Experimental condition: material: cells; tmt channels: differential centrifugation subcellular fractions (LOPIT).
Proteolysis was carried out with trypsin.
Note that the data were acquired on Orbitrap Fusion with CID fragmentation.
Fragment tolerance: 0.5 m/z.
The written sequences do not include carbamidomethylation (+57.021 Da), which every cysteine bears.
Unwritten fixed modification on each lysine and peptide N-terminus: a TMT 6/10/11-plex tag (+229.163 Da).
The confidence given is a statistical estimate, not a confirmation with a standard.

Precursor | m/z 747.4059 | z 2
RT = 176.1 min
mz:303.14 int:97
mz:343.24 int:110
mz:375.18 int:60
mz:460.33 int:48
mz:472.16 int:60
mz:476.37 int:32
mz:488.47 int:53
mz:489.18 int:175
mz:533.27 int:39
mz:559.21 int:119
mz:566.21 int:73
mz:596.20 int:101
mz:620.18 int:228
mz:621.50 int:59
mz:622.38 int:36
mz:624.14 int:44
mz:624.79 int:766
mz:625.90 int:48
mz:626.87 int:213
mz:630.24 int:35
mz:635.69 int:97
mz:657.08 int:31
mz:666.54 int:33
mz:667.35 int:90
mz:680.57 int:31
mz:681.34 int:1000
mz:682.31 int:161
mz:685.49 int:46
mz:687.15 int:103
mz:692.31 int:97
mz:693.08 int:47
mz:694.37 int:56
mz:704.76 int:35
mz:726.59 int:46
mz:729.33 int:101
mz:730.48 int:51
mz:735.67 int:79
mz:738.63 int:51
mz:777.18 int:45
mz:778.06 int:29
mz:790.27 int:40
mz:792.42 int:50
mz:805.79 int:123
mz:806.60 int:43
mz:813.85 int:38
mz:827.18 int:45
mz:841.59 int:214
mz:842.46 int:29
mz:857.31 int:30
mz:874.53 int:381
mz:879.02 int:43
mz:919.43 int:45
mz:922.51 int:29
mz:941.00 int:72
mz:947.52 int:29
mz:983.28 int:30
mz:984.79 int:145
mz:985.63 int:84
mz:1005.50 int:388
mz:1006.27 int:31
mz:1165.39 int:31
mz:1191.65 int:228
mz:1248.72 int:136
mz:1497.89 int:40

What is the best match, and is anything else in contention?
{"VFVEGIMWGIN": "near certain"}

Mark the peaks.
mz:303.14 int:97 y3
mz:343.24 int:110 n/a
mz:375.18 int:60 n/a
mz:460.33 int:48 n/a
mz:472.16 int:60 y4-NH3
mz:476.37 int:32 b2
mz:488.47 int:53 n/a
mz:489.18 int:175 y4
mz:533.27 int:39 n/a
mz:559.21 int:119 n/a
mz:566.21 int:73 n/a
mz:596.20 int:101 n/a
mz:620.18 int:228 y5
mz:621.50 int:59 n/a
mz:622.38 int:36 n/a
mz:624.14 int:44 n/a
mz:624.79 int:766 n/a
mz:625.90 int:48 n/a
mz:626.87 int:213 n/a
mz:630.24 int:35 n/a
mz:635.69 int:97 n/a
mz:657.08 int:31 n/a
mz:666.54 int:33 n/a
mz:667.35 int:90 n/a
mz:680.57 int:31 n/a
mz:681.34 int:1000 n/a
mz:682.31 int:161 n/a
mz:685.49 int:46 n/a
mz:687.15 int:103 n/a
mz:692.31 int:97 n/a
mz:693.08 int:47 n/a
mz:694.37 int:56 n/a
mz:704.76 int:35 n/a
mz:726.59 int:46 n/a
mz:729.33 int:101 n/a
mz:730.48 int:51 n/a
mz:735.67 int:79 n/a
mz:738.63 int:51 n/a
mz:777.18 int:45 n/a
mz:778.06 int:29 n/a
mz:790.27 int:40 y7
mz:792.42 int:50 n/a
mz:805.79 int:123 n/a
mz:806.60 int:43 n/a
mz:813.85 int:38 n/a
mz:827.18 int:45 n/a
mz:841.59 int:214 n/a
mz:842.46 int:29 n/a
mz:857.31 int:30 n/a
mz:874.53 int:381 b6
mz:879.02 int:43 n/a
mz:919.43 int:45 y8
mz:922.51 int:29 n/a
mz:941.00 int:72 n/a
mz:947.52 int:29 n/a
mz:983.28 int:30 n/a
mz:984.79 int:145 n/a
mz:985.63 int:84 n/a
mz:1005.50 int:388 b7
mz:1006.27 int:31 n/a
mz:1165.39 int:31 n/a
mz:1191.65 int:228 b8
mz:1248.72 int:136 b9
mz:1497.89 int:40 n/a

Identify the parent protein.
Glucose-6-phosphate isomerase (GPI, A0SNW8), residues 488 to 498.